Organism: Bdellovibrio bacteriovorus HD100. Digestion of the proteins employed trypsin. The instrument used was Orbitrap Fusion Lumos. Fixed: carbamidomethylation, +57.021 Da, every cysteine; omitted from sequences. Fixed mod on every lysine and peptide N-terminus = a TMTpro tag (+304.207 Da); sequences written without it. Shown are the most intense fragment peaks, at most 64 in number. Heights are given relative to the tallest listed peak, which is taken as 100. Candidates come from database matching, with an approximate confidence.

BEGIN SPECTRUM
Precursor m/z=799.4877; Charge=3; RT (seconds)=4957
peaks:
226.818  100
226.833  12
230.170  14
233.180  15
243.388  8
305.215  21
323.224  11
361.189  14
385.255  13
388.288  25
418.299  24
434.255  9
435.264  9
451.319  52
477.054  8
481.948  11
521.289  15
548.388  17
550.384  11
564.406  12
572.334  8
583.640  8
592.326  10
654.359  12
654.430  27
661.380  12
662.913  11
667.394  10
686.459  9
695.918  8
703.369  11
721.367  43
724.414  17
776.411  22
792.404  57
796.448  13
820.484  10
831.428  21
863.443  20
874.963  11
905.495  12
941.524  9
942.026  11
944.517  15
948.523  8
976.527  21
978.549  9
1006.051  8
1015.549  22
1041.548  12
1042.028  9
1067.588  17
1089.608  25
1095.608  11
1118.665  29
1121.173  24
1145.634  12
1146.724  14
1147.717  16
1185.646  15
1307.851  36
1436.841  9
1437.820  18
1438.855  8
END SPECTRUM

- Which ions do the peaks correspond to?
  y1 451.319, y2 550.384, y4^2 548.388, y6 1307.851, y6^2 654.430, b1 434.255, b3 661.380, b4 776.411, b5 863.443, b6 976.527, b7 1089.608, a6 948.523, intact tag 305.215

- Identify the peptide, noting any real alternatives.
  ENLDSLIPDKLVK [99%]
Further peaks fit a co-eluting peptide: TDAEALTSLKDQQAVAIQMHFLR (4+, m/z 799.44): b2 521.289, b3 592.326, y5 703.369, b4 721.367, b5 792.404, y6 831.428, y7 944.517, y8 1015.549, y10 1185.646